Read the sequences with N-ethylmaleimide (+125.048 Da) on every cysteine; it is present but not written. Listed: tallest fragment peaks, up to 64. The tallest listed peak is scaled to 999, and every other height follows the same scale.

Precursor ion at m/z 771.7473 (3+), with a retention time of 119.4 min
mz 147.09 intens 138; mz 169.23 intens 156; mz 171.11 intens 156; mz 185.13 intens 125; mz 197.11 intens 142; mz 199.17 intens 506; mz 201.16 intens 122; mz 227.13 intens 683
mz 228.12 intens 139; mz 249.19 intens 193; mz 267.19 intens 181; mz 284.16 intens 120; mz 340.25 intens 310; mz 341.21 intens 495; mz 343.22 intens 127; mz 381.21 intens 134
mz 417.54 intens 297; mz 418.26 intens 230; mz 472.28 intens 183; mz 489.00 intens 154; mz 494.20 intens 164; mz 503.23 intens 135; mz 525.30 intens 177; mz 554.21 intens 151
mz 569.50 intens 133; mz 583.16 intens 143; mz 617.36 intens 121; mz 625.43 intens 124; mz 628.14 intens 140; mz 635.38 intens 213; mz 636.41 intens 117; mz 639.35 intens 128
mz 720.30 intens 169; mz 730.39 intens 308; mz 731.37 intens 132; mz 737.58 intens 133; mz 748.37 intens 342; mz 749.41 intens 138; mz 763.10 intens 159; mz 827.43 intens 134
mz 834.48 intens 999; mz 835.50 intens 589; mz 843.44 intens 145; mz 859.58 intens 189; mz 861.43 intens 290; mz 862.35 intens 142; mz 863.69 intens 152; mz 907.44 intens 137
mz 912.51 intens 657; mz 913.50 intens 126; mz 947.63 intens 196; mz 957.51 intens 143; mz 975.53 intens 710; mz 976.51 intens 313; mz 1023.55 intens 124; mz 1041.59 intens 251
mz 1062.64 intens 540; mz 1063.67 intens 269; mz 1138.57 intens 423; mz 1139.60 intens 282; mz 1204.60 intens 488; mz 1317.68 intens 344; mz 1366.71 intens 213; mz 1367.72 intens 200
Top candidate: (ac)-YHYELLNYIDLPVLAIHGK, probability 0.75
Peak annotations:
y8 834.48
b7 975.53
y8 M+1 835.50
y10 1062.64
y3 341.21
b8 1138.57
b5 748.37
b7 M+1 976.51
b5-18 730.39
b6 861.43
b8 M+1 1139.60
y10 M+1 1063.67
b4 635.38
b10 1366.71
b10 M+1 1367.72
y9 947.63
y5 525.30
y3^2 171.11
b6-18 843.44
b7-18 957.51
b6 M+1 862.35
y1 147.09
b5 M+1 749.41
y7 737.58
b5-18 M+1 731.37
b2 343.22
b9-18^2 or b4-18 617.36
b4 M+1 636.41

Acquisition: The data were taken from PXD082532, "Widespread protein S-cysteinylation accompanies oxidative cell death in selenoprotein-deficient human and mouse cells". Species in the dataset: Homo sapiens and Mus musculus. Recorded for this sample: extract: in-gel tryptic digest. The proteins had been digested by trypsin. The measurements used Orbitrap Fusion Lumos as the mass spectrometer and HCD for fragmentation. Low-resolution MS/MS; allow 0.5 m/z on fragment masses.